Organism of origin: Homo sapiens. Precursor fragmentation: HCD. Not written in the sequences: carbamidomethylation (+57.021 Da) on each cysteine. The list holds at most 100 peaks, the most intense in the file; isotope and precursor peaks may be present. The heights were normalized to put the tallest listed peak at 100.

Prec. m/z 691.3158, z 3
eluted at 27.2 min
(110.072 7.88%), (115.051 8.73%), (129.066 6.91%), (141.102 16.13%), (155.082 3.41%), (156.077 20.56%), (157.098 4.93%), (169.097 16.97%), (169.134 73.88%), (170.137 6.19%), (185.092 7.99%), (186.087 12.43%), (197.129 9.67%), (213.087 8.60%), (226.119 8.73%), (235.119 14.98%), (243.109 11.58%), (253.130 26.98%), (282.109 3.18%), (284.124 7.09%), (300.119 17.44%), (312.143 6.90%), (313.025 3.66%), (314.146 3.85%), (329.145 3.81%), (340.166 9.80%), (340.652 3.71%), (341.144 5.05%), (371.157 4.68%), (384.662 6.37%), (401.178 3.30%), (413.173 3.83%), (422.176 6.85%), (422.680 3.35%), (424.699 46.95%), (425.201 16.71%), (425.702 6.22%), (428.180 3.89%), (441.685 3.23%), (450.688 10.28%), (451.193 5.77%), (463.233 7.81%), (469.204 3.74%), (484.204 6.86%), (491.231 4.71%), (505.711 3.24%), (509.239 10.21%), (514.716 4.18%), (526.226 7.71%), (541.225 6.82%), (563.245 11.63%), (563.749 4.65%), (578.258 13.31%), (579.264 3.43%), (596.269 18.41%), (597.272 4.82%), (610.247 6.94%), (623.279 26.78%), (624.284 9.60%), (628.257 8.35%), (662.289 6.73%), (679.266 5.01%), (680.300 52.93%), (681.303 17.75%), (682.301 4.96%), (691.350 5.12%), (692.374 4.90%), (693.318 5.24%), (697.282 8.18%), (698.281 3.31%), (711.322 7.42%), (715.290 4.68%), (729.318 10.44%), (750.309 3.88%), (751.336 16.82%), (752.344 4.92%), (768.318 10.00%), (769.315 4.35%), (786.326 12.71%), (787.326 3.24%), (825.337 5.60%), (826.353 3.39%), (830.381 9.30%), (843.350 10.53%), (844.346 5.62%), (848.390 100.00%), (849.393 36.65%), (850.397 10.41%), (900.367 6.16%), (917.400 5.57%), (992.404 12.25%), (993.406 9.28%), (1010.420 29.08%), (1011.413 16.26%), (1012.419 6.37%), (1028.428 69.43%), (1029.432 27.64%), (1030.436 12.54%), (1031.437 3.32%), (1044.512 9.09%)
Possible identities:
- SPDPSGSSAGGQPVPAGPGESPH (prob. 98%)
Modifications: none; Formula: C86H130N26O34; Monoisotopic mass: 2070.9243 Da; Precursor error: +0.6 ppm; Bond coverage: 18 of 22; Source protein: Astacin-like metalloendopeptidase (ASTL, Q6HA08); Position in protein: 322-344; Residues the ladder does not order: S1-P2, P4-S5, P13-V14, E20-S21
What each peak is: 110.07 [immonium H], 115.05 [internal GG], 129.07 [internal AG], 141.10 [internal PA-CO], 155.08 [internal GP], 156.08 [y1], 157.10 [a2], 169.10 [internal PA], 169.13 [internal PV-CO], 170.14 [internal PV-CO isotope], 185.09 [b2], 186.09 [internal GQ], 197.13 [internal PV], 213.09 [internal PD], 226.12 [internal QP], 235.12 [y2-H2O], 243.11 [internal GGQ], 253.13 [y2], 282.11 [b3-H2O], 284.12 [internal PGE], 300.12 [b3], 312.14 [y6++], 314.15 [internal AGGQ], 329.15 [internal PSGS], 340.65 [y7++], 341.14 [internal GPGE], 371.16 [internal PGES], 424.70 [y9++], 425.20 [y9++ isotope], 425.70 [y9++ 2nd isotope], 451.19 [y4-H2O], 469.20 [y4], 484.20 [b5], 509.24 [internal PAGPGE], 526.23 [y5], 541.23 [b6], 610.25 [b7-H2O], 623.28 [y6], 624.28 [y6 isotope], 628.26 [b7], 662.29 [y7-H2O], 680.30 [y7], 681.30 [y7 isotope], 682.30 [y7 2nd isotope], 697.28 [b8-H2O], 698.28 [b8-H2O isotope], 715.29 [b8], 751.34 [y8], 752.34 [y8 isotope], 768.32 [b9-H2O], 769.32 [b9-H2O isotope], 786.33 [b9], 787.33 [b9 isotope], 825.34 [b10-H2O], 830.38 [y9-H2O], 843.35 [b10], 844.35 [b10 isotope], 848.39 [y9], 849.39 [y9 isotope], 850.40 [y9 2nd isotope], 900.37 [b11], 1010.42 [b12-H2O], 1028.43 [b12], 1029.43 [b12 isotope], 1030.44 [b12 2nd isotope], 1031.44 [b12 3rd isotope], 1044.51 [y11]